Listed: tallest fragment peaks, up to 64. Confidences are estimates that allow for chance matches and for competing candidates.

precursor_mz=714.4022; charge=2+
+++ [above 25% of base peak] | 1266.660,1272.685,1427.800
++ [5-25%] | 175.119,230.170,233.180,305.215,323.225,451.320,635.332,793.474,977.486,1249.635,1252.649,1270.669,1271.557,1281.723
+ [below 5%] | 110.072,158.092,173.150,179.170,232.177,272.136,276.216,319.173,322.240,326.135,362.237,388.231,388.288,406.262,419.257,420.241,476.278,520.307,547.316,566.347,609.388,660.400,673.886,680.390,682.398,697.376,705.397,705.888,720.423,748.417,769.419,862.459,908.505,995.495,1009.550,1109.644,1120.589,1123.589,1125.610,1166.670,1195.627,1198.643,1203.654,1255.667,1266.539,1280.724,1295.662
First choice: [+304.2071]-NTDLNDK[+304.2071]
How sure: 99%
Precursor mass error: -1.0 ppm
Cleavages seen: 6 of 6
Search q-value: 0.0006
Observed mass: 1426.790 Da
Residues whose order the peaks leave open: none
Matched peaks: 1427.800 precursor | 451.320 y1 | 635.332 b3 | 305.215 cleaved tag | 977.486 b6 | 793.474 y4 | 680.390 y3 | 419.257 b1 | 748.417 b4 | 862.459 b5 | 1009.550 y6 | 566.347 y2 | 705.397 precursor-H2O^2 | 705.888 precursor-NH3^2 | 908.505 y5 | 520.307 b2 | 720.423 a4 | 388.231 y4-H2O^2

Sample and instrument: The sample is from Python bivittatus. Recorded for this sample: material: heart ventricle tissue; mixed: pooled feeding timepoints (TMT multiplex). The digesting enzyme was trypsin. Spectra from Q Exactive HF-X. Fragment m/z values are singly charged equivalents where a charge could be assigned, and as recorded otherwise.